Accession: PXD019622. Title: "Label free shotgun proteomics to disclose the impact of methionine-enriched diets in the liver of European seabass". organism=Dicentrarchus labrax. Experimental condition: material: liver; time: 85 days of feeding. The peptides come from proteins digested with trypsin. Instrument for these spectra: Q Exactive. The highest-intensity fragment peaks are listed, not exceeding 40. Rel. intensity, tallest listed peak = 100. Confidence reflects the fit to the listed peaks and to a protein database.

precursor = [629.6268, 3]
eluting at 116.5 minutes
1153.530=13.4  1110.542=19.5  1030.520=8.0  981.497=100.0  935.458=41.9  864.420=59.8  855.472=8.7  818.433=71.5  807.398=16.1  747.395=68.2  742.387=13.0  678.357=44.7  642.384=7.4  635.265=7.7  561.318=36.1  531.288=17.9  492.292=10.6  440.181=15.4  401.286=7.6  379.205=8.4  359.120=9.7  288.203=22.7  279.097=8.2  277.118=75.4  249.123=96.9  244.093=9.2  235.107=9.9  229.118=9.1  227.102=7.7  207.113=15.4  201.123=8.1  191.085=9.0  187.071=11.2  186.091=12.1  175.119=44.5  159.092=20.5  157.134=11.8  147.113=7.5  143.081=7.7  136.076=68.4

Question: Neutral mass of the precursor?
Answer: Neutral mass = 3 × (m/z − 1.00728) = 1885.859 Da.

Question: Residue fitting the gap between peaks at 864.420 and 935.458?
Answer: The difference is 71.038, which corresponds to alanine (A), residue mass 71.037.

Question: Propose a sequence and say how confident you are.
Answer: LDGGEYVSMAGEFNELR
Chance of being right: 99%

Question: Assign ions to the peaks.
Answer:
  175.119 y1 +R
  288.203 y2 +L
  531.288 y4 +NE
  678.357 y5 +F
  807.398 y6 +E
  864.420 y7 +G
  935.458 y8 +A
  1153.530 y10 +SM
  229.118 b2 +LD
  635.265 b6
  201.123 a2
  244.093 int GGE
  359.120 int DGGE
  136.076 imm(Y)

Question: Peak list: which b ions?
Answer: b2 and b6.

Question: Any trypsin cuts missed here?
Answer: No missed sites.